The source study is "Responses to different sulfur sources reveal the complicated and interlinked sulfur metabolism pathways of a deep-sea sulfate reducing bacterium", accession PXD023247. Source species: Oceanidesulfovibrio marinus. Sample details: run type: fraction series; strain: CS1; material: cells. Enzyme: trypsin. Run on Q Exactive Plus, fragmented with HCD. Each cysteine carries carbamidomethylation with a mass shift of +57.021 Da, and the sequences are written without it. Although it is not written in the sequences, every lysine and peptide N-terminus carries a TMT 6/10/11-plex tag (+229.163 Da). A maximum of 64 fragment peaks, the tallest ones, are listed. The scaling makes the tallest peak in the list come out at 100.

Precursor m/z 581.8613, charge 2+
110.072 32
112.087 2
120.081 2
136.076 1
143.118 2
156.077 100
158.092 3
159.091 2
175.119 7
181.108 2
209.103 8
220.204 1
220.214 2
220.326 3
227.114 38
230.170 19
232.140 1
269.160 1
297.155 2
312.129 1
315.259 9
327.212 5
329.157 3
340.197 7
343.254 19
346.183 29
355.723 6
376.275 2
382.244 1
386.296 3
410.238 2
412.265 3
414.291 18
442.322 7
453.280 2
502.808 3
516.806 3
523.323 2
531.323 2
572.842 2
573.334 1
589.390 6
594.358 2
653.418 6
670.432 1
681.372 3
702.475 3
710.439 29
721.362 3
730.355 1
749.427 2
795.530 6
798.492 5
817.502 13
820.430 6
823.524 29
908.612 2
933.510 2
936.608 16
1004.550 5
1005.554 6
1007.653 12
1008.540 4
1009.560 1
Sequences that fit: {"LAPAAGLLAH": 0.99}
Molecular formula: C51[13C]4H92N13[15N]O13
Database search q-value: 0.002
Protein: Type I-E CRISPR-associated protein Cse2/CasB (casB, A0ABX6NBQ0)
Residues: 72-81
Protein's organism: Oceanidesulfovibrio marinus
Neutral mass: 1161.708 Da
Cleavage: one end was not made by the enzyme
Residues the ladder does not order: P3-A5
Ions assigned:
  110.072 immonium H
  156.077 y1
  209.103 y2-H2O
  227.114 y2
  230.170 tag ion
  297.155 PAAG internal
  315.259 a1
  340.197 y3
  343.254 b1
  386.296 a2
  410.238 PAAGL internal
  414.291 b2
  453.280 y4
  523.323 PAAGLL internal
  653.418 b5
  710.439 b6
  749.427 y8
  795.530 a7
  823.524 b7
  908.612 a8
  936.608 b8
  1007.653 b9